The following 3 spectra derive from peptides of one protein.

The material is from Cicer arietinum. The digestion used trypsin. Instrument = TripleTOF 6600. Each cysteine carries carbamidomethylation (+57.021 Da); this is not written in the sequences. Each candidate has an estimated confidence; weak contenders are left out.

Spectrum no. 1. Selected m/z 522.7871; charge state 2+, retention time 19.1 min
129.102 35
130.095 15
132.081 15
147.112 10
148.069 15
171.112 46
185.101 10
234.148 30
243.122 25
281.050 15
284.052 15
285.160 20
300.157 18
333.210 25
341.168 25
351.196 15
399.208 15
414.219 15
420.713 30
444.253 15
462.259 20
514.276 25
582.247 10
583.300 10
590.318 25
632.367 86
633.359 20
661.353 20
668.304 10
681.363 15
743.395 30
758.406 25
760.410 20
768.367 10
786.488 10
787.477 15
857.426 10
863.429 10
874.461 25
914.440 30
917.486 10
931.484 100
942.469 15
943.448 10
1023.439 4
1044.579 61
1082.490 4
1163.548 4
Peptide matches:
#1 LGNQGLEVSK [0.99]
Fragment assignments:
129.102 35 y1-H2O
130.095 15 none
132.081 15 none
147.112 10 y1
148.069 15 none
171.112 46 b2
185.101 10 none
234.148 30 y2
243.122 25 none
281.050 15 none
284.052 15 none
285.160 20 b3
300.157 18 int. GLE
333.210 25 y3
341.168 25 none
351.196 15 none
399.208 15 none
414.219 15 none
420.713 30 none
444.253 15 y4-H2O
462.259 20 y4
514.276 25 p-NH3²⁺
582.247 10 none
583.300 10 none
590.318 25 none
632.367 86 y6
633.359 20 none
661.353 20 none
668.304 10 none
681.363 15 none
743.395 30 y7-NH3
758.406 25 none
760.410 20 y7
768.367 10 none
786.488 10 none
787.477 15 none
857.426 10 y8-NH3
863.429 10 none
874.461 25 y8
914.440 30 y9-NH3
917.486 10 none
931.484 100 y9
942.469 15 none
943.448 10 none
1023.439 4 none
1044.579 61 none
1082.490 4 none
1163.548 4 none

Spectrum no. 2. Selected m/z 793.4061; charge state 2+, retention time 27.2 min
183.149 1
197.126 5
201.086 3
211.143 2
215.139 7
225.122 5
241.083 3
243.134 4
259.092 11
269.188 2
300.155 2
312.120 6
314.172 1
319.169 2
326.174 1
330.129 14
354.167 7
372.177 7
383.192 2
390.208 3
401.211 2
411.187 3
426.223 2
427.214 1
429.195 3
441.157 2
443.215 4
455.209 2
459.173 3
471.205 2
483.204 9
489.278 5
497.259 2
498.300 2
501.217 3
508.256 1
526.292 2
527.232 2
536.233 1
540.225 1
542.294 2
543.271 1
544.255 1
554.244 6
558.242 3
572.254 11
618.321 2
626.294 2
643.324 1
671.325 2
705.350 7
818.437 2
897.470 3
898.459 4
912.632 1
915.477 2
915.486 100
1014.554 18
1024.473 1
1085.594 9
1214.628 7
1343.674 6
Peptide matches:
#1 EIEEAVPISEVAGSR [0.99]
Fragment assignments:
183.149 1 int. PI-CO
197.126 5 int. VP
201.086 3 int. EA
211.143 2 int. PI
215.139 7 a2
225.122 5 b2-H2O
241.083 3 int. EE-H2O
243.134 4 b2
259.092 11 int. EE
269.188 2 none
300.155 2 int. EAV
312.120 6 int. EEA-H2O
314.172 1 none
319.169 2 y3
326.174 1 none
330.129 14 int. EEA
354.167 7 b3-H2O
372.177 7 b3
383.192 2 none
390.208 3 y4
401.211 2 y8-NH3²⁺
411.187 3 none
426.223 2 none
427.214 1 int. PISE
429.195 3 int. EEAV
441.157 2 none
443.215 4 int. IEEA
455.209 2 none
459.173 3 none
471.205 2 none
483.204 9 b4-H2O
489.278 5 y5
497.259 2 none
498.300 2 none
501.217 3 b4
508.256 1 none
526.292 2 none
527.232 2 none
536.233 1 none
540.225 1 none
542.294 2 none
543.271 1 none
544.255 1 none
554.244 6 b5-H2O
558.242 3 none
572.254 11 b5
618.321 2 y6
626.294 2 none
643.324 1 a6
671.325 2 b6
705.350 7 y7
818.437 2 y8
897.470 3 y9-H2O
898.459 4 y9-NH3
912.632 1 none
915.477 2 none
915.486 100 y9
1014.554 18 y10
1024.473 1 none
1085.594 9 y11
1214.628 7 y12
1343.674 6 y13

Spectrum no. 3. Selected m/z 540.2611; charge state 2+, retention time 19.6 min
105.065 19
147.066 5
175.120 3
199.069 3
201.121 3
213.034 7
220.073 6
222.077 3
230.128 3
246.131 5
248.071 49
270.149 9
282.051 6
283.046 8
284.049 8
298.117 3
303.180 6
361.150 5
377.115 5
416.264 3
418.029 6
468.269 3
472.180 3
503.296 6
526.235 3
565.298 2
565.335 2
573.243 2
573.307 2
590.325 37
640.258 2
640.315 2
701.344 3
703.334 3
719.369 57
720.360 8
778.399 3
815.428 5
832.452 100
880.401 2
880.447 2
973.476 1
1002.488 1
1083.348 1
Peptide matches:
#1 SCIESSLQR [0.99]
Fragment assignments:
105.065 19 none
147.066 5 none
175.120 3 y1
199.069 3 none
201.121 3 none
213.034 7 none
220.073 6 a2
222.077 3 none
230.128 3 none
246.131 5 none
248.071 49 b2
270.149 9 none
282.051 6 none
283.046 8 none
284.049 8 none
298.117 3 none
303.180 6 y2
361.150 5 b3
377.115 5 none
416.264 3 y3
418.029 6 none
468.269 3 none
472.180 3 b4-H2O
503.296 6 y4
526.235 3 none
565.298 2 none
565.335 2 none
573.243 2 none
573.307 2 y5-NH3
590.325 37 y5
640.258 2 none
640.315 2 none
701.344 3 y6-H2O
703.334 3 none
719.369 57 y6
720.360 8 none
778.399 3 none
815.428 5 y7-NH3
832.452 100 y7
880.401 2 none
880.447 2 none
973.476 1 none
1002.488 1 none
1083.348 1 none

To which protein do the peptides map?
Probable aldo-keto reductase 1 (LOC101500090, A0A1S2XVS3).

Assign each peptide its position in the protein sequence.
LGNQGLEVSK (11-20), SCIESSLQR (110-118), EIEEAVPISEVAGSR (308-322).

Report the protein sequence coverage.
34 of its 341 residues (10%).